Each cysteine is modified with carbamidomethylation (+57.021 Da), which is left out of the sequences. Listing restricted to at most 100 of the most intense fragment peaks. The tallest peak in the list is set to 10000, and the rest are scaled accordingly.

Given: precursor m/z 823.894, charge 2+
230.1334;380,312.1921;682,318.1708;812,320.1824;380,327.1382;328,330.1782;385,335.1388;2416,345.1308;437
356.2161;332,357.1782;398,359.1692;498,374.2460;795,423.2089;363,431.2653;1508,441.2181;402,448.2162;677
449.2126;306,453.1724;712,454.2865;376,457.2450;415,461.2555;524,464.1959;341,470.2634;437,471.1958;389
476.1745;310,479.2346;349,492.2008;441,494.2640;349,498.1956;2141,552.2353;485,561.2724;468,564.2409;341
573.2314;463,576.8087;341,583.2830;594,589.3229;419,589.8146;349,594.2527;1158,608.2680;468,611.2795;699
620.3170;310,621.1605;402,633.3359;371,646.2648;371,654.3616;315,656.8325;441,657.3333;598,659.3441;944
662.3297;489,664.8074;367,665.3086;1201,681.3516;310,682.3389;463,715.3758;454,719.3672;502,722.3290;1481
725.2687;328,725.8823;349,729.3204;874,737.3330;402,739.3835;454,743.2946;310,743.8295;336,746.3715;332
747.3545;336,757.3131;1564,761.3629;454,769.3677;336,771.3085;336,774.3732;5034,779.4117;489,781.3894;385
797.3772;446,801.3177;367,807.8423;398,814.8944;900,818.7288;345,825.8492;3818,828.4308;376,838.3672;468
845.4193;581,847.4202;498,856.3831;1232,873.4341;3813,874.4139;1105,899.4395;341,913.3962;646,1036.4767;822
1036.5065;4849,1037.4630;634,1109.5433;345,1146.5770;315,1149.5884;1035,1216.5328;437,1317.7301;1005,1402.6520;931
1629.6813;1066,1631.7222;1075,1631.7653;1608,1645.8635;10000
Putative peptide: GNYYLYVN(+0.98)GEQVAR
Conf.: highly likely, 85%
Runners-up: other [less likely, 15%]
Modifications: deamidation on N8; Calculated monoisotopic mass: 1645.7736 Da; Intensity explained: 33%; Bond coverage: 6 of 13; Taxon: Akkermansia muciniphila; Measured neutral mass: 1645.773 Da
Peak labels: 774.3732 (y7), 1036.5065 (y9), 873.4341 (y8), 335.1388 (b3), 498.1956 (b4), 757.3131 (b6-NH3), 856.3831 (b7-NH3), 594.2527 (b5-NH3), 1149.5884 (y10), 659.3441 (y6), 814.8944 (p-H2O++), 611.2795 (b5), 657.3333 (y11++ M+1), 583.2830 (a5), 656.8325 (y11++), 357.1782 (internal-EQV)

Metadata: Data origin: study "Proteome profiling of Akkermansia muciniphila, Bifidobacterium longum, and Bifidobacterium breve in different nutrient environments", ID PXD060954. The material is from Akkermansia muciniphila ATCC BAA-835. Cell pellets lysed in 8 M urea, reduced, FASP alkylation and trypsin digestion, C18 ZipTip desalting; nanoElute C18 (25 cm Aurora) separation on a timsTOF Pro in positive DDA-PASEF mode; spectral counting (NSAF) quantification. Conditions of this sample: strain: ATCC BAA-835; treatment: monoculture; medium: BHI base medium; material: cell pellet; time: 24 h. The peptides result from digestion with trypsin. MS instrument: timsTOF Pro.